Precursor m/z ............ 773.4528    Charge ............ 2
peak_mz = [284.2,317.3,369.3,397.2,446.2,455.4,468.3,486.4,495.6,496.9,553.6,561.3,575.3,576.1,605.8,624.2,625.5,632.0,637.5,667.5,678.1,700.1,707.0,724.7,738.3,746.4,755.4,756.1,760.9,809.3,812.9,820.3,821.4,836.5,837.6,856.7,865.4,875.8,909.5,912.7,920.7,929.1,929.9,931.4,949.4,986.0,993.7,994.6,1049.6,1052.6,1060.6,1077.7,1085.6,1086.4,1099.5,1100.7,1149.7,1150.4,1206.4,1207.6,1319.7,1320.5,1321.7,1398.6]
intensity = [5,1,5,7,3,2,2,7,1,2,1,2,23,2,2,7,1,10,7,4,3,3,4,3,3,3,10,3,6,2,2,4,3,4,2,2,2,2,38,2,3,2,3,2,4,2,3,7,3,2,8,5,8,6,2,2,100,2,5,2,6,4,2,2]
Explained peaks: b3 at 284.2; a4 at 369.3; b4 at 397.2; y9^2 at 455.4; y4 at 486.4; y11^2 at 575.3; y12^2 at 632.0; b6 at 637.5; y13^2 at 667.5; y9 at 909.5; y10 at 1052.6; b11 at 1060.6; y11 at 1149.7
Candidate peptides:
1. VLALPE[Methyl]PSPAAPTLR (high)
Monoisotopic mass: 1544.8926 Da | Error: -1.0 ppm | Explained intensity: 58% | Taxon: Homo sapiens | Order not fixed by the main ion series: V1-L2, P7-A11, P12-R15

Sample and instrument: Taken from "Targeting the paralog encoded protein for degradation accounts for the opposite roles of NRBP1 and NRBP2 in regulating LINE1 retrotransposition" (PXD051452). The sample is from Homo sapiens. Conditions of this sample: strain: MCF-7; material: cells; extract: immunoprecipitate, in-gel trypsin digest. Cleaved with trypsin. Fragments were measured at unit resolution, so match them within 0.5 m/z.